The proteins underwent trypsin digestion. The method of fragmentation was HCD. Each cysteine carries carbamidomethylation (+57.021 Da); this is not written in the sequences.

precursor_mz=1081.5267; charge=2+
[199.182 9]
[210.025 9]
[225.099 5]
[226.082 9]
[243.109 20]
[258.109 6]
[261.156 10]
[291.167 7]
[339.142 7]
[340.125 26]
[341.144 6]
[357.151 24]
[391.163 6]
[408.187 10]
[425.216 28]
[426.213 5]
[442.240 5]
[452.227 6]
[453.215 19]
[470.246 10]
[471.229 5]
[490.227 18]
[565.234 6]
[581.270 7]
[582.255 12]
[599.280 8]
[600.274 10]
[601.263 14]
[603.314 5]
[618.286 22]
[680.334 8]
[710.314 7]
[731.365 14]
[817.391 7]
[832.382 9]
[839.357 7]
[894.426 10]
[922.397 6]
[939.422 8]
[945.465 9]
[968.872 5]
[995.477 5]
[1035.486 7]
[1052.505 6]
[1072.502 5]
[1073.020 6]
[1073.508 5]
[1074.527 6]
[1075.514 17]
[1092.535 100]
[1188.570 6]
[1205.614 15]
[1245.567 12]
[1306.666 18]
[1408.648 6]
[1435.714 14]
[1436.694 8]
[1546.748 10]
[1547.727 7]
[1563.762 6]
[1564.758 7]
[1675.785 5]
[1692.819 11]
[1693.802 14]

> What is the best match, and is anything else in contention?
QNNIEQETLPTYIQNDNK (prob. 0.99)

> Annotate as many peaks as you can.
y2	261.156
y4	490.227
y5	618.286
y6	731.365
y7	894.426
y8	995.477
y9	1092.535
y10	1205.614
y10^2	603.314
y11	1306.666
y12	1435.714
y13	1563.762
y14	1692.819
b2	243.109
b3	357.151
b5	599.280
y5-H2O	600.274
y5-NH3	601.263
y9-H2O	1074.527
y9-NH3	1075.514
y10-NH3	1188.570
y13-NH3	1546.748
y14-NH3	1675.785
b2-H2O	225.099
b2-NH3	226.082
b3-H2O	339.142
b3-NH3	340.125
b4-H2O	452.227
b4-NH3	453.215
b5-H2O	581.270
b5-NH3	582.255
b6-NH3	710.314
b7-NH3	839.357
b8-H2O	939.422
b9-H2O	1052.505
parent-H2O^2	1072.502
parent-NH3^2	1073.020
internal EQ	258.109
y13 M+1	1564.758

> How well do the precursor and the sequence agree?
m/z (calc) = 1081.5216; error = +4.7 ppm.

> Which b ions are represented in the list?
b2, b3 and b5.

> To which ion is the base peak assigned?
m/z 1092.535 is identified as y9, representing the last 9 residues (PTYIQNDNK), charge 1+.

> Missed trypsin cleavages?
No missed sites.